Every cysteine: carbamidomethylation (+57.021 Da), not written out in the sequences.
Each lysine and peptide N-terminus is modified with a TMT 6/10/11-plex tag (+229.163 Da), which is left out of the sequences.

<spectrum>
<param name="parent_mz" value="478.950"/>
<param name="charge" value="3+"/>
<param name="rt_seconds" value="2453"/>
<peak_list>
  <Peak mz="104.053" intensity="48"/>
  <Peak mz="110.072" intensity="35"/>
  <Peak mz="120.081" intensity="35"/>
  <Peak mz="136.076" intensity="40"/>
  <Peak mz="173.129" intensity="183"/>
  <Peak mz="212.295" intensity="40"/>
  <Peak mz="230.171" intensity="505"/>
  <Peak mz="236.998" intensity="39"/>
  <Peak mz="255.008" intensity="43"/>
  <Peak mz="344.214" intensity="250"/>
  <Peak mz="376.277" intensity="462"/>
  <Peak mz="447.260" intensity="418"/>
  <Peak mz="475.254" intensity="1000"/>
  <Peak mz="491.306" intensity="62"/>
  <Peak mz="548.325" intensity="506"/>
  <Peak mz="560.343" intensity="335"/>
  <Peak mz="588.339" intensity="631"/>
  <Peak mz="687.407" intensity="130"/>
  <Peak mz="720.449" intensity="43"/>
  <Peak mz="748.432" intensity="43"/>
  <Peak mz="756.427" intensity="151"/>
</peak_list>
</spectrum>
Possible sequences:
* GGMIVSIGDK: confident
Mods: only the fixed ones
Chemical formula: C57[13C]8H113N13[15N]2O18S
Bonds covered: 7 of 9
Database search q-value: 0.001
Protein match: ATP synthase peripheral stalk subunit OSCP, mitochondrial (atp5po, Q6DRD1)
Protein's organism: Danio rerio
Measured neutral mass: 1433.828 Da
Specificity: one end was not made by the enzyme
Order taken from the database: G1-G2, S6-I7
Ions assigned: {"y1": 376.277, "y2": 491.306, "y3": 548.325, "b2": 344.214, "b3": 475.254, "b4": 588.339, "b5": 687.407, "b6-H2O": 756.427, "a3": 447.260, "a4": 560.343, "imm M": 104.053, "intact tag": 230.171}

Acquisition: The sample was sourced from Danio rerio. Proteolysis: trypsin. Instrument = Q Exactive.